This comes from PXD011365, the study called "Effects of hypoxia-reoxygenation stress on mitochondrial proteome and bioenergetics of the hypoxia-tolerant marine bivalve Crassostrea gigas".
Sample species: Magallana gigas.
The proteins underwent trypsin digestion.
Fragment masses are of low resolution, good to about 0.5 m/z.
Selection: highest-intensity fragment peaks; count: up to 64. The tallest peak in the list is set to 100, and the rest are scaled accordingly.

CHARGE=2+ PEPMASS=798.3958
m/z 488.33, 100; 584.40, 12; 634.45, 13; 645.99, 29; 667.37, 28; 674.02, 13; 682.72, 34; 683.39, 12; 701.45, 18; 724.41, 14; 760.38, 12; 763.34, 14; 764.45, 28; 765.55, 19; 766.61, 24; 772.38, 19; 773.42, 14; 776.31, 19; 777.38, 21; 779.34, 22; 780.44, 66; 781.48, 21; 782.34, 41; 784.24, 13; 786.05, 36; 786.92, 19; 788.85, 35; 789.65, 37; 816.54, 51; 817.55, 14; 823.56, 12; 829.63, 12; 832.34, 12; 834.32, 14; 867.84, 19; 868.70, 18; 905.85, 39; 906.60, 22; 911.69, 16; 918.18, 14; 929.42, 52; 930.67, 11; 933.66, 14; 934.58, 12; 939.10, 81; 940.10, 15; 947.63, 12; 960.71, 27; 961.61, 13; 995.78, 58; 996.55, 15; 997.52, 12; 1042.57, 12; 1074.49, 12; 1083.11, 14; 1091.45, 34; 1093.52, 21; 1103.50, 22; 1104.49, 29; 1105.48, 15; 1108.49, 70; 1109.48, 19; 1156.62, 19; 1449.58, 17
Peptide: M[Oxidation]YENLIDNVPMLK (near certain)
Modifications: oxidation on M1; Elemental formula: C70H114N16O22S2; Precursor mass error: +2.2 ppm; Bond coverage: 7 of 12; Stretches of unproven order: M1-E3, N8-V9, P10-L12
Labelled peaks: 488.33 = y4, 1108.49 = b9, 780.44 = b6, 929.42 = y8, 816.54 = y7, 789.65 = precursor-H2O^2+, 667.37 = b5, 781.48 = b6 isotope, 1156.62 = y10, 1109.48 = b9 isotope, 701.45 = y6, 1449.58 = b12, 817.55 = y7 isotope, 763.34 = b6-NH3, 1042.57 = y9